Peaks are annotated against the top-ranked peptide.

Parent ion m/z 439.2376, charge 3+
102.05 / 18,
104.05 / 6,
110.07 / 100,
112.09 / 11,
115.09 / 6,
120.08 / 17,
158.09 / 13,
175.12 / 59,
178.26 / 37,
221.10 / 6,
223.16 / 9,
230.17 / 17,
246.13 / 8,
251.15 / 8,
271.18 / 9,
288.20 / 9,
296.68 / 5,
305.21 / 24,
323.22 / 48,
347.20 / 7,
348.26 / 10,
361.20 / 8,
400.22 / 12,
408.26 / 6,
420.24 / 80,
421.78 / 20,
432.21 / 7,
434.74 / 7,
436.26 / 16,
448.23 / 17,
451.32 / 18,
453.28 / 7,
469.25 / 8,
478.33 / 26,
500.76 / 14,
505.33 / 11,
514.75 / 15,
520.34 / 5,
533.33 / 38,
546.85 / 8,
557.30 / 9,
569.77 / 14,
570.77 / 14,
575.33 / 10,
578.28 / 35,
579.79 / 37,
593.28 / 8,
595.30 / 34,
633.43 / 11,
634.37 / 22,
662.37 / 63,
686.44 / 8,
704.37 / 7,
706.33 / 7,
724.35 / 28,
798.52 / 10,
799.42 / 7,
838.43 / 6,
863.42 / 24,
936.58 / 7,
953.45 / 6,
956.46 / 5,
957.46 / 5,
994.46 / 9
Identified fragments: {"y1 +R": 175.12, "y2 +I": 288.20, "y3 +C[Carbamidomethyl]": 448.23, "y4 +F": 595.30, "y5 +E": 724.35, "b1 +[TMTpro]-M": 436.26, "b2++ +R": 296.68, "b3++ +E": 361.20, "b4++ +F": 434.74, "b5++ +C[Carbamidomethyl]": 514.75, "y1-NH3": 158.09, "y2-NH3": 271.18, "y5-H2O": 706.33, "y6-NH3": 863.42, "y6-NH3++": 432.21, "b2-NH3": 575.33, "b3-NH3": 704.37, "a1": 408.26, "imm(E)": 102.05, "imm(M)": 104.05, "imm(R-NH3)": 112.09, "imm(F)": 120.08, "cleaved tag": 305.21}
Sequence: [TMTpro]-MREFC[Carbamidomethyl]IR (very high)
Elemental formula: C50[13C]7H95N15[15N]2O14S2
Monoisotopic mass: 1314.6861 Da
Precursor mass error: +3.7 ppm
Backbone bonds with an ion: 6 of 6
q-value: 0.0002

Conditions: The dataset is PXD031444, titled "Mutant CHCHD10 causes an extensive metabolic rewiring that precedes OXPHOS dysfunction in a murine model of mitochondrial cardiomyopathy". Material from Mus musculus was analysed. The sample: material: heart. Proteolysis: trypsin. Instrument and fragmentation method: Orbitrap Fusion Lumos, HCD.